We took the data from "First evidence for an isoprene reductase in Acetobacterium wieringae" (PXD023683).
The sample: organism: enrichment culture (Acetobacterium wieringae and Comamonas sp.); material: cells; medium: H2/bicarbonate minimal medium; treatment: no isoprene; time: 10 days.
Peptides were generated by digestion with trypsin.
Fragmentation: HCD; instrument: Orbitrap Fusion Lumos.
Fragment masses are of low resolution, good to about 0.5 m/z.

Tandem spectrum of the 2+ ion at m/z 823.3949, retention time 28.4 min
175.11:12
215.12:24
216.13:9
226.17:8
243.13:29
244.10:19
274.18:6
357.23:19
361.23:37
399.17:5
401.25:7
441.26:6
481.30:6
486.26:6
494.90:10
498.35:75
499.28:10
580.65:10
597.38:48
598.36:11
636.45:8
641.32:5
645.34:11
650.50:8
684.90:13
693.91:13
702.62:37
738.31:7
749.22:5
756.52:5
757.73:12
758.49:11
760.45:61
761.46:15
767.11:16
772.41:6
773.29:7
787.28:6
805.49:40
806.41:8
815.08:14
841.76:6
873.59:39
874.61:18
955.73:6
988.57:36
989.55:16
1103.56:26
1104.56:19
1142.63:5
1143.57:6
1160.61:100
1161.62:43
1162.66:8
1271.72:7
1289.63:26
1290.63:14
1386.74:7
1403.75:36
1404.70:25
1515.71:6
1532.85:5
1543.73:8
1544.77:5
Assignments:
| m/z | ion |
|---|---|
| 175.11 | y1 |
| 274.18 | y2 |
| 361.23 | y3 |
| 498.35 | y4 |
| 597.38 | y5 |
| 760.45 | y6 |
| 873.59 | y7 |
| 988.57 | y8 |
| 494.90 | y8(2+) |
| 1103.56 | y9 |
| 1160.61 | y10 |
| 1289.63 | y11 |
| 645.34 | y11(2+) |
| 1403.75 | y12 |
| 702.62 | y12(2+) |
| 1532.85 | y13 |
| 767.11 | y13(2+) |
| 243.13 | b2 |
| 357.23 | b3 |
| 486.26 | b4 |
| 773.29 | b7 |
| 481.30 | y4-NH3 |
| 1142.63 | y10-H2O |
| 1143.57 | y10-NH3 |
| 1271.72 | y11-H2O |
| 636.45 | y11-H2O(2+) |
| 1386.74 | y12-NH3 |
| 1515.71 | y13-NH3 |
| 226.17 | b2-NH3 |
| 641.32 | b6-NH3 |
| 215.12 | a2 |
| 499.28 | y4 iso1 |
| 598.36 | y5 iso1 |
| 761.46 | y6 iso1 |
| 874.61 | y7 iso1 |
| 989.55 | y8 iso1 |
| 1104.56 | y9 iso1 |
| 1161.62 | y10 iso1 |
| 1290.63 | y11 iso1 |
| 1404.70 | y12 iso1 |
Proposed peptides: {"LENEGDDLYVHSVR": "99%"}
Matched intensity: 79%
Bonds covered: 13 of 13
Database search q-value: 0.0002
Precursor neutral mass: 1644.775 Da